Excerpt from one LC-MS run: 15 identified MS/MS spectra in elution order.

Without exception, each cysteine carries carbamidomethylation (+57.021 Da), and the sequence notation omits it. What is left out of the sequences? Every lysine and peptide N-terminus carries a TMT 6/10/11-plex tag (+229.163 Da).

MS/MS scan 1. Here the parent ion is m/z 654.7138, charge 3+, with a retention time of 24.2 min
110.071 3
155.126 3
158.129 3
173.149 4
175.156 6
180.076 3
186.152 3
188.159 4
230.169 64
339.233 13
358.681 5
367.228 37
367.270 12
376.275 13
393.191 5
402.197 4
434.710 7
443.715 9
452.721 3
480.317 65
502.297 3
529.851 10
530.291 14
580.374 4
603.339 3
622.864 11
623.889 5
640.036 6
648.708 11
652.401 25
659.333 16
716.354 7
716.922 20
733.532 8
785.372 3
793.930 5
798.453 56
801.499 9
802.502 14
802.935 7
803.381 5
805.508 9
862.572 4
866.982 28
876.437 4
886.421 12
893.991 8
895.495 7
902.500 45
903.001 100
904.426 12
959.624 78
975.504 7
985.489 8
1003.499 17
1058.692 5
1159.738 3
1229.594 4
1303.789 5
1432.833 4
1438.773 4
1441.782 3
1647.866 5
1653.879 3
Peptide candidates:
1. HYEGSTVPEKK: confident
PTMs: only the fixed ones
Explained intensity: 66%
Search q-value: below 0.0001
Peak annotations:
  110.071 immonium H
  230.169 cleaved tag
  339.233 a1
  358.681 b4²⁺
  367.228 b1
  367.270 y2²⁺
  376.275 y1
  393.191 b5-H2O²⁺
  402.197 b5²⁺
  443.715 b6-H2O²⁺
  452.721 b6²⁺
  480.317 y4²⁺
  502.297 a2
  529.851 y5²⁺
  530.291 b2
  580.374 y6²⁺
  623.889 y7²⁺
  648.708 parent-H2O³⁺
  652.401 y8²⁺
  659.333 b3
  716.354 b4
  716.922 y9²⁺
  733.532 y2
  785.372 b5-H2O
  793.930 b10²⁺
  798.453 y10²⁺
  803.381 b5
  862.572 y3
  876.437 a6
  886.421 b6-H2O
  904.426 b6
  959.624 y4
  975.504 a7
  985.489 b7-H2O
  1003.499 b7
  1058.692 y5
  1159.738 y6
  1229.594 b9
  1303.789 y8
  1432.833 y9

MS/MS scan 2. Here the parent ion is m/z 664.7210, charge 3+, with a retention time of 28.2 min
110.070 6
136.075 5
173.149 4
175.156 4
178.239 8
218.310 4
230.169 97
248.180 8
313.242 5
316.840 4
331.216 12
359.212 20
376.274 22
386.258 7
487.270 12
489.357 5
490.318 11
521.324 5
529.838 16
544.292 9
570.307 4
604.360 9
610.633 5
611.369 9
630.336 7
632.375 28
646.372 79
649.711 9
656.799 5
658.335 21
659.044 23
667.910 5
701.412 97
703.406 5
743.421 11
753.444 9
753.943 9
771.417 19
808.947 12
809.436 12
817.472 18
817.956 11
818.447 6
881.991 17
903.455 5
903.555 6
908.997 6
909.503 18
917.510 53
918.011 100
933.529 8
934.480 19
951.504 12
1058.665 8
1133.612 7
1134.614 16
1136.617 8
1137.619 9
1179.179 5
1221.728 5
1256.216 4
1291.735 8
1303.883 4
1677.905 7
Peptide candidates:
1. EQGNIYKPNNK: confident
PTMs: only the fixed ones
Explained intensity: 58%
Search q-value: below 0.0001
Peak annotations:
  136.075 immonium Y
  230.169 cleaved tag
  331.216 a1
  359.212 b1
  376.274 y1
  487.270 b2
  490.318 y2
  521.324 y5-NH3²⁺
  529.838 y5²⁺
  544.292 b3
  604.360 y3
  611.369 y6²⁺
  630.336 a4
  646.372 b7²⁺
  658.335 b4
  659.044 parent-NH3³⁺
  667.910 y7²⁺
  701.412 y4
  743.421 a5
  753.444 y9²⁺
  753.943 y9²⁺ isotope
  771.417 b5
  808.947 b10²⁺
  817.472 y10²⁺
  934.480 b6
  1058.665 y5
  1221.728 y6
  1291.735 b7

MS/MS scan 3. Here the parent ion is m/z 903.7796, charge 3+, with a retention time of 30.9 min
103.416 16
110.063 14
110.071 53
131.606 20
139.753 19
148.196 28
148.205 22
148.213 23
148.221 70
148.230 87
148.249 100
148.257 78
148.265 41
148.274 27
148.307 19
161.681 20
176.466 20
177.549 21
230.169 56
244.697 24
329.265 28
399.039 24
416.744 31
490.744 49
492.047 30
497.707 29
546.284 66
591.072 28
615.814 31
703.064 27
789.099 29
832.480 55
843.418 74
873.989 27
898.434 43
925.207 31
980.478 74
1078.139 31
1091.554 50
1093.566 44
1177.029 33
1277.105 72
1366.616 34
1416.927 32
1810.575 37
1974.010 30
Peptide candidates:
1. LCQPDHIHICDGSDGENRK: fairly confident
PTMs: only the fixed ones
Explained intensity: 34%
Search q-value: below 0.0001
Peak annotations:
  110.071 immonium H
  230.169 cleaved tag
  416.744 y5²⁺
  490.744 b6²⁺
  546.284 y8²⁺
  615.814 b8²⁺
  832.480 y5
  843.418 b5
  980.478 b6
  1091.554 y8
  1093.566 b7
  1366.616 y10

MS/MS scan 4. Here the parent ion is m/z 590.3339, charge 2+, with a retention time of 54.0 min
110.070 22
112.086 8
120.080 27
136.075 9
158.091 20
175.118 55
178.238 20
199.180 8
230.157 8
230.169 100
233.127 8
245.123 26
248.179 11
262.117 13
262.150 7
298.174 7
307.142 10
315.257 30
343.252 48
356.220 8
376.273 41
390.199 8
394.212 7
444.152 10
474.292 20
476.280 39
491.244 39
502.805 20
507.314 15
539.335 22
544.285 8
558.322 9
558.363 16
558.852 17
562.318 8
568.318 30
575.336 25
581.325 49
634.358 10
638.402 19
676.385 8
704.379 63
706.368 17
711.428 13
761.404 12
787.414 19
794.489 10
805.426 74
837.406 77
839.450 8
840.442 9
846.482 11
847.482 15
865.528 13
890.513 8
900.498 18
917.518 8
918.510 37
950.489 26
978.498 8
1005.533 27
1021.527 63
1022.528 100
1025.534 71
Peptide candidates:
1. IMTETLSR: confident
PTMs: only the fixed ones
Explained intensity: 49%
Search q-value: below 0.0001
Peak annotations:
  112.086 immonium R-NH3
  158.091 y1-NH3
  175.118 y1
  230.169 cleaved tag
  245.123 y2-NH3
  262.150 y2
  315.257 a1
  343.252 b1
  474.292 b2
  476.280 y4
  575.336 b3
  581.325 parent-H2O²⁺
  676.385 a4
  704.379 b4
  706.368 y6
  787.414 b5-H2O
  805.426 b5
  837.406 y7
  890.513 a6
  900.498 b6-H2O
  918.510 b6
  1005.533 b7

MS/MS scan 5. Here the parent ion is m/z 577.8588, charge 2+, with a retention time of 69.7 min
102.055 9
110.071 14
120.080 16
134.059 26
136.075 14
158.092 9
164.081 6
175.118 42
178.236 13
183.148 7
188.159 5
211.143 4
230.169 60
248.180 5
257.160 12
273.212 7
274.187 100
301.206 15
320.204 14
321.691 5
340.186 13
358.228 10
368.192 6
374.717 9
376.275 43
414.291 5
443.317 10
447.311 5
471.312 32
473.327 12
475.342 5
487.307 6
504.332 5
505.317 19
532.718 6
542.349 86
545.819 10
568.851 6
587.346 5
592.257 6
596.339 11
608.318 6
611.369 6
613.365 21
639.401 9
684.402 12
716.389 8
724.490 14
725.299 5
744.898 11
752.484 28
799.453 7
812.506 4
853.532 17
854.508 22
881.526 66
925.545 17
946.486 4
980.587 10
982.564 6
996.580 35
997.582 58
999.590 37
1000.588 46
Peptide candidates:
1. AGLAPLEVR: confident
PTMs: only the fixed ones
Explained intensity: 55%
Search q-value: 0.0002
Peak annotations:
  102.055 immonium E
  158.092 y1-NH3
  175.118 y1
  183.148 int(PL-CO)
  211.143 int(PL)
  230.169 cleaved tag
  257.160 y2-NH3
  273.212 a1
  274.187 y2
  301.206 b1
  340.186 int(PLE)
  358.228 b2
  443.317 a3
  471.312 b3
  542.349 b4
  568.851 parent-H2O²⁺
  596.339 y5-NH3
  613.365 y5
  639.401 b5
  684.402 y6
  724.490 a6
  752.484 b6
  853.532 a7
  854.508 y8
  881.526 b7
  980.587 b8

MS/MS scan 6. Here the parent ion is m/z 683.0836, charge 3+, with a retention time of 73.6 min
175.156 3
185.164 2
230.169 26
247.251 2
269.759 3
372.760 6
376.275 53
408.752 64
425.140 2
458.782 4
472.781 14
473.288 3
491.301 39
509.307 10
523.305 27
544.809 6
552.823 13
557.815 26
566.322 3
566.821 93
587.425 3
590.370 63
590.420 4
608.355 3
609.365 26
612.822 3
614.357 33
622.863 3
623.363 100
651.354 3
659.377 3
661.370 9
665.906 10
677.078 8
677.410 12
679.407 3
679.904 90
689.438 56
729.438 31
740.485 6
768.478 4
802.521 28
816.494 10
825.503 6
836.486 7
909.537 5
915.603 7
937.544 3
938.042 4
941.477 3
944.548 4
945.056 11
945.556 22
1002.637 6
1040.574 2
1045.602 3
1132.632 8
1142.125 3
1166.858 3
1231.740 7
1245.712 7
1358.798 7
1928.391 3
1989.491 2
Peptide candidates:
1. KGGDQTSLLVVDK: confident
PTMs: only the fixed ones
Explained intensity: 81%
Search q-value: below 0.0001
Peak annotations:
  230.169 cleaved tag
  376.275 y1
  408.752 b4²⁺
  472.781 b5²⁺
  473.288 y2-H2O
  491.301 y2
  523.305 b6²⁺
  557.815 b7-H2O²⁺
  566.821 b7²⁺
  587.425 b1
  590.370 y3
  614.357 b8-H2O²⁺
  623.363 b8²⁺
  677.078 parent-H2O³⁺
  677.410 parent-NH3³⁺
  679.904 b9²⁺
  689.438 y4
  729.438 b10²⁺
  802.521 y5
  816.494 b4
  836.486 b12²⁺
  915.603 y6
  944.548 b5
  1002.637 y7
  1045.602 b6
  1132.632 b7
  1231.740 y9
  1245.712 b8
  1358.798 b9

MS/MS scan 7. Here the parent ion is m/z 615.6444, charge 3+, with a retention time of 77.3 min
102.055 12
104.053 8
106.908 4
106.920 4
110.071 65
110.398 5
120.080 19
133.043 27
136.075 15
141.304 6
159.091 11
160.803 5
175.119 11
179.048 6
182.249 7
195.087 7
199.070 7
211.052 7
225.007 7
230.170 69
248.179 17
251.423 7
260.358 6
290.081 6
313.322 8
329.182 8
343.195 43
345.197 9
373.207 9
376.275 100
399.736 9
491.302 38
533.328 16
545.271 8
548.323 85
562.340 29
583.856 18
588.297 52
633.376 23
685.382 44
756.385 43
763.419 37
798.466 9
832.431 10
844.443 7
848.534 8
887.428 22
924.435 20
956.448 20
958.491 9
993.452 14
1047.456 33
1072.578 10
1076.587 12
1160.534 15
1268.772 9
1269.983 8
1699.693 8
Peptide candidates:
1. DGWPAMCIHGDK: confident
PTMs: only the fixed ones
Explained intensity: 62%
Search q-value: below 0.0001
Peak annotations:
  104.053 immonium M
  110.071 immonium H
  133.043 immonium C(cam)
  159.091 immonium W
  195.087 int(HG)
  230.170 cleaved tag
  343.195 y4²⁺
  345.197 b1
  376.275 y1
  399.736 y5²⁺
  491.302 y2
  545.271 y7²⁺
  548.323 y3
  588.297 b3
  685.382 y4
  756.385 b5
  798.466 y5
  887.428 b6
  958.491 y6
  1047.456 b7
  1160.534 b8

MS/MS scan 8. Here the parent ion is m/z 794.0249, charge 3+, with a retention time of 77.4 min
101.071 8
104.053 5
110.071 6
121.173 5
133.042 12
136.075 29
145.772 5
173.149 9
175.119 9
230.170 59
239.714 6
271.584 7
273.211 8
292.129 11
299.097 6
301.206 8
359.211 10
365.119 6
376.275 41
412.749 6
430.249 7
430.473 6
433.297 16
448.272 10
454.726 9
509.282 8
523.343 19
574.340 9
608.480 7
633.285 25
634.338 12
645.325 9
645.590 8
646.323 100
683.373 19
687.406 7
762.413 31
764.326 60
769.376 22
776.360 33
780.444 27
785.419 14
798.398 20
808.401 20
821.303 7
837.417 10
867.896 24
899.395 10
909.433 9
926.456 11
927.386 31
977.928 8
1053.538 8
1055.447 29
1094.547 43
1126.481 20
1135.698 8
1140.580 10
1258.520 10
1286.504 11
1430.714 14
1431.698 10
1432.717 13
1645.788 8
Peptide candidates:
1. ENCMYQACPAQDCFK: confident
PTMs: only the fixed ones
Explained intensity: 47%
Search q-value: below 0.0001
Peak annotations:
  101.071 immonium Q
  104.053 immonium M
  133.042 immonium C(cam)
  136.075 immonium Y
  230.170 cleaved tag
  359.211 b1
  376.275 y1
  454.726 y5-H2O²⁺
  523.343 y2
  633.285 b3
  683.373 y3
  764.326 b4
  798.398 y4
  899.395 a5
  909.433 y5-NH3
  926.456 y5
  927.386 b5
  1055.447 b6
  1094.547 y7
  1126.481 b7
  1258.520 a8
  1286.504 b8

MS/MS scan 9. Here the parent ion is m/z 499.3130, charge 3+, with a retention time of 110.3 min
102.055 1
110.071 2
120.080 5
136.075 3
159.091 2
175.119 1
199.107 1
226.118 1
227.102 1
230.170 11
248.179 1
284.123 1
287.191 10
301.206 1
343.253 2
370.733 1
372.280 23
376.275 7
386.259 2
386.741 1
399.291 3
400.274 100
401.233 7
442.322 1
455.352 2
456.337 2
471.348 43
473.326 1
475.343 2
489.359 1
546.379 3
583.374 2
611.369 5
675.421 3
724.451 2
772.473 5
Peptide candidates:
1. GNPLLPEGLK: confident
PTMs: only the fixed ones
Explained intensity: 39%
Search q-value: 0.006
Peak annotations:
  102.055 immonium E
  230.170 cleaved tag
  287.191 b1
  376.275 y1
  386.741 y5²⁺
  401.233 b2
  471.348 y2-H2O
  489.359 y2
  546.379 y3
  583.374 a4
  611.369 b4
  675.421 y4
  724.451 b5
  772.473 y5

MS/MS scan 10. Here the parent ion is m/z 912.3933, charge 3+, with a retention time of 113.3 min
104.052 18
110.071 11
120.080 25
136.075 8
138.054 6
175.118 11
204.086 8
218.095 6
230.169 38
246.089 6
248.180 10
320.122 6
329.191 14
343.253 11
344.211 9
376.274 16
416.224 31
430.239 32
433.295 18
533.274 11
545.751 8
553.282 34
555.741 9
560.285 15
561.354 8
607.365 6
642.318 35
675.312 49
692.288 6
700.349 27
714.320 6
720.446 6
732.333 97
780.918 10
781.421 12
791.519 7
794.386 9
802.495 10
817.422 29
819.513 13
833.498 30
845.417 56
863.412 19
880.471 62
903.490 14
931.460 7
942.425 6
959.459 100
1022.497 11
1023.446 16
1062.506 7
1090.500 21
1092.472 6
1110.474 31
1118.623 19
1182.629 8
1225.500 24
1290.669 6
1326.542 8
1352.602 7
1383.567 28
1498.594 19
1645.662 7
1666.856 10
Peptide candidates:
1. NSEDGLNMFDGTDSCYFHSGPR: confident
PTMs: only the fixed ones
Explained intensity: 67%
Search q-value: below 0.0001
Peak annotations:
  104.052 immonium M
  110.071 immonium H
  120.080 immonium F
  136.075 immonium Y
  175.118 y1
  218.095 int(NM-CO)
  230.169 cleaved tag
  246.089 int(NM)
  320.122 int(FDG)
  329.191 y3
  344.211 b1
  416.224 y4
  553.282 y5
  555.741 y9²⁺
  560.285 b3
  675.312 b4
  692.288 y12²⁺
  700.349 y6
  714.320 b5-H2O
  732.333 b5
  817.422 a6
  845.417 b6
  863.412 y7
  931.460 a7
  942.425 b7-NH3
  959.459 b7
  1023.446 y8
  1062.506 a8
  1090.500 b8
  1092.472 y9-H2O
  1110.474 y9
  1225.500 y10
  1326.542 y11
  1352.602 b10
  1383.567 y12
  1498.594 y13
  1645.662 y14
Likely co-fragmented peptide: TSDFNLDQLQGK/2 at m/z 912.50, with y1 376.274, y2 433.295, b3 533.274, y3 561.354, b5 794.386, y5 802.495, b7 1022.497

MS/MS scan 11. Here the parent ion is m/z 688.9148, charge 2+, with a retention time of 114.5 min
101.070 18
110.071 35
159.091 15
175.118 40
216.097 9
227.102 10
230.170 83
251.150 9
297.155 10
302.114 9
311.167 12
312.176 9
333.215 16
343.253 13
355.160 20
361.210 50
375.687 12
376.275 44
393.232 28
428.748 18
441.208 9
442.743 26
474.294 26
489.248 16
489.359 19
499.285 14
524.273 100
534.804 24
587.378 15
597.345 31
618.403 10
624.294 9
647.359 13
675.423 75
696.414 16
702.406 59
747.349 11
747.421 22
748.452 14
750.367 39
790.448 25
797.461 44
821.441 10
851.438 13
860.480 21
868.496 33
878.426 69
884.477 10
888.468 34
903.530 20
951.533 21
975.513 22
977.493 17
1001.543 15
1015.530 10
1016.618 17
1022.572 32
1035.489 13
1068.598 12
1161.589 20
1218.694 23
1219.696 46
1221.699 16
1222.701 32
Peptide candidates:
1. MLLDGEIK: confident
PTMs: only the fixed ones
Explained intensity: 32%
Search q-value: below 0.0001
Peak annotations:
  230.170 cleaved tag
  333.215 a1
  361.210 b1
  376.275 y1
  474.294 b2
  489.359 y2
  587.378 b3
  618.403 y3
  675.423 y4
  702.406 b4
  790.448 y5
  888.468 b6
  903.530 y6
  1001.543 b7
  1016.618 y7
Likely co-fragmented peptide: YMPEQVAM(+15.99)ATVTALHR/3 at m/z 688.36, with y1 175.118, y2 312.176, b2 524.273, y5 597.345, y6 696.414, b4 750.367, y7 797.461, y8 868.496, b5 878.426, b6 977.493, y9 1015.530

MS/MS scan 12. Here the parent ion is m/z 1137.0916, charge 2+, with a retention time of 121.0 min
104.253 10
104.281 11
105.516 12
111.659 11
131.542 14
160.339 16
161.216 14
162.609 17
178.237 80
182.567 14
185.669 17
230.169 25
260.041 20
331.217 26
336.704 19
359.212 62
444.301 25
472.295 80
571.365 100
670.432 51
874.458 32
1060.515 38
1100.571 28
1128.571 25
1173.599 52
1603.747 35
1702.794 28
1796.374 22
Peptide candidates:
1. ELVVSNNDIGEAGVQALCR: fairly confident
PTMs: only the fixed ones
Explained intensity: 69%
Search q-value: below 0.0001
Peak annotations:
  230.169 cleaved tag
  331.217 a1
  359.212 b1
  444.301 a2
  472.295 b2
  571.365 b3
  670.432 b4
  874.458 y8
  1060.515 y10
  1100.571 b8
  1128.571 parent-NH3²⁺
  1173.599 y11
  1603.747 y15
  1702.794 y16

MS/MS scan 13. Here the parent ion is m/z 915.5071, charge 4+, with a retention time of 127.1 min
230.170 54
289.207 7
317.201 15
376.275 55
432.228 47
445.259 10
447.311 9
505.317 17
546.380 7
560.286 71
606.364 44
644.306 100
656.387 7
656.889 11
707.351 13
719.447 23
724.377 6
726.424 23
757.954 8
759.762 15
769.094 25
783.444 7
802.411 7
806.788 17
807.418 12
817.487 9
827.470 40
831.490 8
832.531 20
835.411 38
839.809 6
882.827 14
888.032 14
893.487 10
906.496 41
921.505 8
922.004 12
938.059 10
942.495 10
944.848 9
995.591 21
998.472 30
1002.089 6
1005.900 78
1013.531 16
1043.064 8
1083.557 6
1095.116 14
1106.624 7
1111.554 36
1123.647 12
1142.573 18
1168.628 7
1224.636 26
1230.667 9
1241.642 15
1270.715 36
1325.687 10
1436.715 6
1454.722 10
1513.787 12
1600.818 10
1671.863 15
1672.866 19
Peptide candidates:
1. SDPDPKTPAGKAFTGFIVEADTPGVQIGR: fairly confident
PTMs: only the fixed ones
Explained intensity: 42%
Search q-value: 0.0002
Peak annotations:
  230.170 cleaved tag
  289.207 a1
  317.201 b1
  432.228 b2
  644.306 b4
  726.424 y7
  769.094 b16³⁺
  806.788 b17³⁺
  827.470 y8
  839.809 b18³⁺
  882.827 b19³⁺
  906.496 b20³⁺
  942.495 y9
  944.848 b21³⁺
  1005.900 y25³⁺
  1013.531 y10
  1142.573 y11
  1230.667 y22²⁺
  1241.642 y12

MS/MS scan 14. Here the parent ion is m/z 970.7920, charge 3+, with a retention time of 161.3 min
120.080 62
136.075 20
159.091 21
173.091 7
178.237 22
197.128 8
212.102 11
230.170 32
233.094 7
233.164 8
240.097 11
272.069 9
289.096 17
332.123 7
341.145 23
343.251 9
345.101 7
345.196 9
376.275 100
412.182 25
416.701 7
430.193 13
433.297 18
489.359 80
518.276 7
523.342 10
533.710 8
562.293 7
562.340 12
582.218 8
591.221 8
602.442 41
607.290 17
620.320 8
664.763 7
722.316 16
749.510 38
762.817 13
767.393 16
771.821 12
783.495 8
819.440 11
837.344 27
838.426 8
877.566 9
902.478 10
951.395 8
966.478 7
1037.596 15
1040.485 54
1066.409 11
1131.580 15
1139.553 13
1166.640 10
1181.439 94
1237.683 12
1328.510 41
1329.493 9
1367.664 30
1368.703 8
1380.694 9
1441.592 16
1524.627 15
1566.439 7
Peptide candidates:
1. DFDDDNDDFLTMAECQFIIK: confident
PTMs: only the fixed ones
Explained intensity: 57%
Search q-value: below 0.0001
Peak annotations:
  120.080 immonium F
  230.170 cleaved tag
  233.094 int(TM)
  289.096 int(CQ)
  345.101 int(DDN)
  345.196 b1
  376.275 y1
  489.359 y2
  602.442 y3
  607.290 b3
  722.316 b4
  749.510 y4
  837.344 b5
  877.566 y5
  951.395 b6
  1037.596 y6
  1066.409 b7
  1166.640 y7
  1181.439 b8
  1237.683 y8
  1328.510 b9
  1368.703 y9
  1441.592 b10
  1524.627 b11-H2O
Likely co-fragmented peptide: EFNFASDVLDYWTQM(+15.99)EQEGK/3 at m/z 971.13, with y2 433.297, y3 562.340, b3 620.320, b4 767.393, y5 819.440, b5 838.426, y6 966.478, b7 1040.485, b8 1139.553, b10 1367.664

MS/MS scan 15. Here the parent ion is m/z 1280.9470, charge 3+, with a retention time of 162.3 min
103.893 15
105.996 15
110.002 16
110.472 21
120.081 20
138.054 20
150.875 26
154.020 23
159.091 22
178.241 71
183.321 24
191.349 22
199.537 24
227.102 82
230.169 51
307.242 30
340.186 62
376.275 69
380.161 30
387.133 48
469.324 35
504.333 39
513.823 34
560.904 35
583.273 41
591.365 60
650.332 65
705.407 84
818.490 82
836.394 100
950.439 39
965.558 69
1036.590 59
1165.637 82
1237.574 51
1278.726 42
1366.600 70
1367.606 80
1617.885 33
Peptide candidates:
1. GFTDADNTWEPEENLDCPELIEAFLNSQK: confident
PTMs: only the fixed ones
Explained intensity: 75%
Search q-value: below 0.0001
Peak annotations:
  120.081 immonium F
  159.091 immonium W
  227.102 int(EP)
  230.169 cleaved tag
  340.186 int(PEL)
  376.275 y1
  387.133 int(CPE)
  504.333 y2
  583.273 int(PEENL)
  591.365 y3
  650.332 b4
  705.407 y4
  818.490 y5
  836.394 b6
  950.439 b7
  965.558 y6
  1036.590 y7
  1165.637 y8
  1237.574 b9
  1278.726 y9
  1366.600 b10
  1367.606 b10 isotope
  1617.885 y12

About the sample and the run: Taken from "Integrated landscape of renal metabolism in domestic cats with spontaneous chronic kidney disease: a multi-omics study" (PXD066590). The sample was prepared from Felis catus. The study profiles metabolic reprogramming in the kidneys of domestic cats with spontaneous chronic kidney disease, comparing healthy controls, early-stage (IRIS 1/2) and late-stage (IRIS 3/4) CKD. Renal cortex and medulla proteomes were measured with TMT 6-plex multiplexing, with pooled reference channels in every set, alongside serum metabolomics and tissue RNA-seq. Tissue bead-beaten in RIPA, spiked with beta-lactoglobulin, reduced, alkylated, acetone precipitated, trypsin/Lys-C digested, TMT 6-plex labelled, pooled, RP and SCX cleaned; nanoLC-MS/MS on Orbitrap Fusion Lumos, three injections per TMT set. Conditions of this sample: material: kidney cortex. The digesting enzyme was trypsin. Recorded on Orbitrap Fusion Lumos.